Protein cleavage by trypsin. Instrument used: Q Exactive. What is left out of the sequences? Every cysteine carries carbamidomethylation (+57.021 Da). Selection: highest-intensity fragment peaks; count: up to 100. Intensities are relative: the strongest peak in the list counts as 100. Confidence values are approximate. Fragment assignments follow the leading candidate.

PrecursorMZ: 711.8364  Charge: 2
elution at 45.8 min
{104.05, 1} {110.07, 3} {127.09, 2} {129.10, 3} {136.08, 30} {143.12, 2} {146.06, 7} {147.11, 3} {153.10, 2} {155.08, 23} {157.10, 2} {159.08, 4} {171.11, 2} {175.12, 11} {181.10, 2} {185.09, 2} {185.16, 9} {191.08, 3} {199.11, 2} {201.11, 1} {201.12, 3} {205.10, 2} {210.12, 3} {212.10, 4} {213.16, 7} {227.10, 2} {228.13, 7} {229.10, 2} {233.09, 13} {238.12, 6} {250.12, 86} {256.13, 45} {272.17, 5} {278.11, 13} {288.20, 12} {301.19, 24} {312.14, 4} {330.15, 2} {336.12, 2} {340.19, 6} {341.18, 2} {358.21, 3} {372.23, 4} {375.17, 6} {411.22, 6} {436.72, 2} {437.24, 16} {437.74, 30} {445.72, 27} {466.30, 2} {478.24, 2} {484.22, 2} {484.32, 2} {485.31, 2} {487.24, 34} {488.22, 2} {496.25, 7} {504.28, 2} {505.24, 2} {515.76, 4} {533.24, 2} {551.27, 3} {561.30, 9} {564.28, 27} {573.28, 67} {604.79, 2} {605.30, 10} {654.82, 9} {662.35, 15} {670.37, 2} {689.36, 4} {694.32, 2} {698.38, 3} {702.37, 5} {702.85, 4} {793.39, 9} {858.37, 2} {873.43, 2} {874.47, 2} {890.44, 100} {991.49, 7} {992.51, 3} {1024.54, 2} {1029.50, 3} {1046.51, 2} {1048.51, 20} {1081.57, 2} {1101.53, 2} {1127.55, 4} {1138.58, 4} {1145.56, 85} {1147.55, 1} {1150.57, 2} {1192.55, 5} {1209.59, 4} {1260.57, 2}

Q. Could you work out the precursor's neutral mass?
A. Subtract 1.00728 from the m/z and multiply the result by 2: 1421.658 Da.

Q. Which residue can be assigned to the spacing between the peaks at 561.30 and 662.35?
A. A residue mass of 101.05, that of threonine (T), matches the observed gap of 101.05.

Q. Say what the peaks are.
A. 175.12: y1 +R; 288.20: y2 +I; 504.28: y4 +SE; 561.30: y5 +G; 662.35: y6 +T; 793.39: y7 +M; 890.44: y8 +P; 445.72: y8++; 991.49: y9 +T; 496.25: y9++; 1048.51: y10 +G; 1145.56: y11 +P; 573.28: y11++; 278.11: b2 +NY; 375.17: b3 +P; 533.24: b5 +GT; 436.72: y8-H2O++; 515.76: y10-H2O++; 1127.55: y11-H2O; 564.28: y11-H2O++; 250.12: a2; 505.24: a5; 127.09: internal PG-CO; 155.08: internal PG; 159.08: internal GT; 171.11: internal TP-CO; 181.10: internal TP-H2O; 199.11: internal TP; 201.11: internal PM-CO; 229.10: internal PM; 238.12: internal PGT-H2O; 256.13: internal PGT; 312.14: internal TPM-H2O; 330.15: internal TPM; 484.22: internal PGTPM; 104.05: imm(M); 136.08: imm(Y)

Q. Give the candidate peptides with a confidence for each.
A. NYPGTPMTGSEIR
Probability correct: 0.99

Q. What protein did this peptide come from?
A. Phosphoribosylamine--glycine ligase (purD, A0ABX6EJS2, Methylocystis rosea), residues 336 to 348.